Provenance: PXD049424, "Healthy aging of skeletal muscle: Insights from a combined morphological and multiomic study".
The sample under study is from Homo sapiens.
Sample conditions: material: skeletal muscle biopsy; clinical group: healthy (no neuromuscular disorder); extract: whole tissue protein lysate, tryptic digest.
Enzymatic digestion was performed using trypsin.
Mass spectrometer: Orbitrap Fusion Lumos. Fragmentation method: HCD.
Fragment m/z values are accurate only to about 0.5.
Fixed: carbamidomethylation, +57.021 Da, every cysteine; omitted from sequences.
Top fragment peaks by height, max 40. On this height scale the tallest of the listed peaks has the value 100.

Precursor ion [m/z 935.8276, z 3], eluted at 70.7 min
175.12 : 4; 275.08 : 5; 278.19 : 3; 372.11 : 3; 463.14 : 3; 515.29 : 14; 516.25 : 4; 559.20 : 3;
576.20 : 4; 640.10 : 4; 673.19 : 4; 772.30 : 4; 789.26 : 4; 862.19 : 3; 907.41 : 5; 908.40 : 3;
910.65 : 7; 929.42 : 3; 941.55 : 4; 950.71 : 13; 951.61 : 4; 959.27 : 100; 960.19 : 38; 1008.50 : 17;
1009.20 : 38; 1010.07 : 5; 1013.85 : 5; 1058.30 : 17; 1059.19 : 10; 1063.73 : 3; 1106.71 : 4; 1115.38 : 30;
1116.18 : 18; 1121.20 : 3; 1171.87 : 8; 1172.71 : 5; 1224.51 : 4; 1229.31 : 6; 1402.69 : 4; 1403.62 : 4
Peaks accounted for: 175.12 (y1+); 515.29 (y4+); 941.55 (y8+); 862.19 (y14++); 910.65 (y15++); 959.27 (y16++); 1008.50 (y17++); 1058.30 (y18++); 1115.38 (y19++); 1229.31 (y21++); 463.14 (b4+); 576.20 (b5+); 1106.71 (y19-H2O++); 559.20 (b5-NH3+); 772.30 (b7-H2O+); 516.25 (y4+ iso1)
First choice: TSCNLN(deam)VVPPHVEFLRPLTDLQVR
Estimated confidence: 50%
Next best: TSCNLNVVPPHVEFLRPLTDLQVR at M+1 [10%]
A deamidated peptide is hard to tell from a heavier isotope of the unmodified one.